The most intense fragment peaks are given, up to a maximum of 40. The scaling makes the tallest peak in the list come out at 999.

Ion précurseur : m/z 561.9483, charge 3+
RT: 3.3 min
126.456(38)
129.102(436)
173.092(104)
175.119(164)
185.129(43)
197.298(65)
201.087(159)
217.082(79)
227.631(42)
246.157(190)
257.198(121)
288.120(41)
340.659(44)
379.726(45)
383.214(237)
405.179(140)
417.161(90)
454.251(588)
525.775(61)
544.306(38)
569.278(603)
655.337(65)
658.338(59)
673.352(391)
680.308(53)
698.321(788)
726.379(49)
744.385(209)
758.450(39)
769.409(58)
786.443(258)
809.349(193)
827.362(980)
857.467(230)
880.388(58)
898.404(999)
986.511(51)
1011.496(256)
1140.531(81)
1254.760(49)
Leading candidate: KKTDAELAEEDAHAR, 99%
Mods: none
Chemical formula: C69H114N22O27
Share of listed intensity explained: 93%
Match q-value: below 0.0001
Protein's organism: Sordaria macrospora
Labelled peaks: 175.12 = y1; 246.16 = y2; 383.21 = y3; 454.25 = y4; 227.63 = y4(2+); 569.28 = y5; 698.32 = y6; 827.36 = y7; 898.40 = y8; 1011.50 = y9; 1140.53 = y10; 257.20 = b2; 129.10 = b2(2+); 544.31 = b5; 673.35 = b6; 786.44 = b7; 857.47 = b8; 986.51 = b9; 680.31 = y6-H2O; 340.66 = y6-H2O(2+); 809.35 = y7-H2O; 405.18 = y7-H2O(2+); 880.39 = y8-H2O; 655.34 = b6-H2O; 769.41 = b7-NH3; 173.09 = internal AE-CO; 185.13 = internal LA; 201.09 = internal AE; 217.08 = internal TD; 288.12 = internal TDA; 417.16 = internal TDAE

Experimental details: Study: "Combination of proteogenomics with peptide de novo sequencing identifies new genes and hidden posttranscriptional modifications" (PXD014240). The sample originates from Sordaria macrospora. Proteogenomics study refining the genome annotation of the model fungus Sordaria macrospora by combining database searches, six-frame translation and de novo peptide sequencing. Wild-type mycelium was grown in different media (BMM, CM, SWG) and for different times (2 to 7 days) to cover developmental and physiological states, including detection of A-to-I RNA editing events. Conditions of this sample: strain: R19027 (wild type); genotype: wild type; genome: PRJNA391581; material: mycelium; time: 7 days; medium: BMM liquid medium; method: trypsin digestion, pH 8. Proteins were cut into peptides with trypsin.